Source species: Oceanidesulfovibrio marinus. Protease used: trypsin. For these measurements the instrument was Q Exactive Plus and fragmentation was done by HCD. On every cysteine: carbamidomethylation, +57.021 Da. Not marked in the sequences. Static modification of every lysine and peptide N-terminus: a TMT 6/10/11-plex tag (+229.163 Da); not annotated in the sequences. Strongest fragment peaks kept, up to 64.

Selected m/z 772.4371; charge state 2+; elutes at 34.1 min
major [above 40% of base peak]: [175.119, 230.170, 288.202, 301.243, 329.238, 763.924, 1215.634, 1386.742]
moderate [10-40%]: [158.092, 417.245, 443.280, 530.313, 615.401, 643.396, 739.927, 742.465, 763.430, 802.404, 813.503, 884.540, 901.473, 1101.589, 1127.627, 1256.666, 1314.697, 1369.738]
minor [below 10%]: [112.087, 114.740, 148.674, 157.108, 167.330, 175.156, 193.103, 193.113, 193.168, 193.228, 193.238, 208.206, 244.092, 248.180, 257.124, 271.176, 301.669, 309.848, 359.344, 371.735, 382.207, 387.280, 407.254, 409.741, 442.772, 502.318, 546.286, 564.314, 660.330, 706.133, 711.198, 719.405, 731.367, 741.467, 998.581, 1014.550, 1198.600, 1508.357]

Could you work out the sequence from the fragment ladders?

Precursor record: m/z 772.4371 | charge 2+ | neutral mass 1542.860 Da.

Beginning at water plus a proton (19.018), read the y ions from the C-terminus:
y1 175.119: +156.101 = R
y2 288.202: +113.083 = L/I
y3 417.245: +129.043 = E
y4 546.286: +129.041 = E
y5 660.330: +114.044 = N
y6 731.367: +71.037 = A
y7 802.404: +71.037 = A
y8 901.473: +99.069 = V
y9 1014.550: +113.077 = L/I
y10 1101.589: +87.039 = S
y11 1215.634: +114.045 = N
What is left from the last y ion to MH+: 328.23 = V with the terminal +229.16

Here is the b series, read from the N-terminus and starting from a proton (1.007):
b1 329.238: +328.231 = V with the terminal +229.16
b2 443.280: +114.042 = N
b3 530.313: +87.033 = S
b4 643.396: +113.083 = L/I
b5 742.465: +99.069 = V
b6 813.503: +71.038 = A
b7 884.540: +71.037 = A
b8 998.581: +114.041 = N
b9 1127.627: +129.046 = E
b10 1256.666: +129.039 = E
b11 1369.738: +113.072 = L/I
Subtracting water and the last b ion from MH+: 156.12 = R

Peptide matched to the spectrum: VNSLVAANEELR, computed mass 1542.857 Da. The ladders do not distinguish L from I.

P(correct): 99%
Ions assigned: [(288.202, "y2+"), (329.238, "b1+"), (175.119, "y1+"), (230.170, "tag ion"), (1215.634, "y11+"), (763.924, "parent-NH3++"), (301.243, "a1+"), (742.465, "b5+"), (643.396, "b4+"), (802.404, "y7+"), (901.473, "y8+"), (417.245, "y3+"), (1256.666, "b10+"), (813.503, "b6+"), (443.280, "b2+"), (530.313, "b3+"), (884.540, "b7+"), (1127.627, "b9+"), (1369.738, "b11+"), (1101.589, "y10+"), (158.092, "y1-NH3+"), (615.401, "a4+"), (763.430, "parent-H2O++"), (998.581, "b8+"), (271.176, "y2-NH3+"), (502.318, "a3+"), (731.367, "y6+"), (1014.550, "y9+"), (1198.600, "y11-NH3+"), (244.092, "internal-NE"), (660.330, "y5+"), (546.286, "y4+"), (257.124, "internal-AAN"), (112.087, "Imm-R-NH3"), (157.108, "y1-H2O+")]